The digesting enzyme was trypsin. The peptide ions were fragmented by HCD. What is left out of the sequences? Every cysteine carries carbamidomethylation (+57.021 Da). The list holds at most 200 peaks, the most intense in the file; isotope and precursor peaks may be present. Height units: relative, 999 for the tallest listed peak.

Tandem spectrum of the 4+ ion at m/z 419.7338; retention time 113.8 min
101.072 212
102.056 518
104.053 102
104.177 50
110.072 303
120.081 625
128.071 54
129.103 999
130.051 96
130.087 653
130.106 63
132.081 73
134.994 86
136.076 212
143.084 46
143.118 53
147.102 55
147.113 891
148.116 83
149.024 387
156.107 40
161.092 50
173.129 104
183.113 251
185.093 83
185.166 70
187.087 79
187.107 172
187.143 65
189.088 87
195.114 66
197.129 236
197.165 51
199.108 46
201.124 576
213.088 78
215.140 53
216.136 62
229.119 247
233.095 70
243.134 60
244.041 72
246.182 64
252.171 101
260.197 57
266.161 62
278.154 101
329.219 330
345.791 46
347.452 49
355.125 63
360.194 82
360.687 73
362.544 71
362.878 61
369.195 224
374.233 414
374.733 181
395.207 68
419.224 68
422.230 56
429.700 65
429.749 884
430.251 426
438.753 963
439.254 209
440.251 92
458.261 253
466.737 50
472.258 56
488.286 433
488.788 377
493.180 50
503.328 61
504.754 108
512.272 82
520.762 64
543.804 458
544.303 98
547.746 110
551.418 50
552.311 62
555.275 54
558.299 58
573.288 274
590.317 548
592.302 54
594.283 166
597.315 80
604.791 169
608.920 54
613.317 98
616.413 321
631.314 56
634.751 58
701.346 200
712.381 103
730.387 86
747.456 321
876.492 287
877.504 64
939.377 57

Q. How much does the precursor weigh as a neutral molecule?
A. 1674.906 Da, where the mass equals 4 times (m/z − 1.00728).

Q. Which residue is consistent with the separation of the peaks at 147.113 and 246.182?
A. A gap of 99.069 fits valine (V), residue mass 99.068.

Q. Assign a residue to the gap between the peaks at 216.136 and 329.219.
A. The step is 113.083; leucine or isoleucine (L/I) has residue mass 113.084 and matches it.

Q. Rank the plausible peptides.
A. KSLEDQVEMLRTVK
Reliability: near certain
Other candidates: none found

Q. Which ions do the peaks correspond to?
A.
129.10: y1-H2O
438.75: y7++
147.11: y1
429.75: y7-H2O++
130.09: y1-NH3
201.12: int(SL)
102.06: Imm-E
543.80: y9-NH3++
488.29: y8++
430.25: y7-H2O++ iso1
374.23: y6++
488.79: y8++ iso1
329.22: b3
616.41: y5
747.46: y6
876.49: y7
573.29: b5
458.26: b4
183.11: int(SL-H2O)
229.12: int(VE)
101.07: Imm-Q
439.25: y7++ iso1
701.35: b6
374.73: y6++ iso1
173.13: int(SL-CO)
104.05: Imm-M
252.17: y4++
544.30: y9-NH3++ iso1
440.25: b4-H2O
148.12: y1 iso1
246.18: y2
130.11: y1-H2O iso1
216.14: b2
552.31: y9++
503.33: y4
243.13: int(LE)
555.28: b5-H2O
215.14: int(LE-CO)
199.11: b2-NH3
156.11: b3-H2O++

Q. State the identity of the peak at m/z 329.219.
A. m/z 329.219 is due to b3, that is, the first 3 residues (KSL), charge 1+.

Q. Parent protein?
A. Glucosidase 2 subunit beta (PRKCSH, P14314), residues 167 to 180.

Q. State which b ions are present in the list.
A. b2, b3, b4, b5 and b6.